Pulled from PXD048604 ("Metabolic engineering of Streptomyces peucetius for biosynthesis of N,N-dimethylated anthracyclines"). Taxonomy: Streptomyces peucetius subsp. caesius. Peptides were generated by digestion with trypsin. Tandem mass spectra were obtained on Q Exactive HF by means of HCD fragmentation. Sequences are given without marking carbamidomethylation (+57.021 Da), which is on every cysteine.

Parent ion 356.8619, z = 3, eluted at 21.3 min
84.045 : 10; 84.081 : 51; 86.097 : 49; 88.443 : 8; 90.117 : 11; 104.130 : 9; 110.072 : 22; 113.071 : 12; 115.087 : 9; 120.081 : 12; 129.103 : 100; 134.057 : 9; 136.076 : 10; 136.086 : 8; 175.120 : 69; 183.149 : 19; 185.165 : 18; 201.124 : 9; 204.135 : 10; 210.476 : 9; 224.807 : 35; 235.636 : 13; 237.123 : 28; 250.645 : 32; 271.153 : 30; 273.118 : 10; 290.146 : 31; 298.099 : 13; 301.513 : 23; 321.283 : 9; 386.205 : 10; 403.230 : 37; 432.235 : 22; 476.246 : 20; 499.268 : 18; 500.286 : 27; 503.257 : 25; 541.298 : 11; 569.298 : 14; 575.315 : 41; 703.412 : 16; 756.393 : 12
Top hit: AGFRHPLDR
ID confidence: 0.99
Calculated monoisotopic mass: 1067.5625 Da; Share of listed intensity explained: 39%; Backbone bonds with an ion: 6 of 8; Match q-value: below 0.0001; From protein: Helix-turn-helix domain-containing protein (OGH68_13330, A0ABY6I9C6); Position in protein: 128-136; Stretches of unproven order: G2-R4
Labelled peaks:
m/z 175.120: y1
m/z 86.097: L/I immonium
m/z 403.230: y3
m/z 250.645: y4++
m/z 290.146: y2
m/z 500.286: y4
m/z 432.235: b4
m/z 110.072: H immonium
m/z 499.268: y8++
m/z 569.298: b5
m/z 120.081: F immonium
m/z 541.298: a5
m/z 386.205: y3-NH3
m/z 273.118: y2-NH3